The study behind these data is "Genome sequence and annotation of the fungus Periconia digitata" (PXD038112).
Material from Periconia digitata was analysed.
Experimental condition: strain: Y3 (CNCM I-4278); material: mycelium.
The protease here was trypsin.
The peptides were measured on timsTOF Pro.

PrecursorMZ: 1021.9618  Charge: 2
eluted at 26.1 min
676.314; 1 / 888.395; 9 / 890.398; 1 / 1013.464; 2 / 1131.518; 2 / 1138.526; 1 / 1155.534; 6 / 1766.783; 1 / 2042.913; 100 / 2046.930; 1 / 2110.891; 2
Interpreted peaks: 676.31 = y6, 888.40 = y8, 1131.52 = y11, 1766.78 = y17, 1155.53 = b11, 1138.53 = b11-NH3, 1013.46 = precursor-NH3(2+), 2042.91 = precursor
Peptide call: YIGTN(+0.98)FSQGSVPDGQGC(+57.02)VR
ID confidence: 0.50
Other candidates: -
Observed mass: 2041.909 Da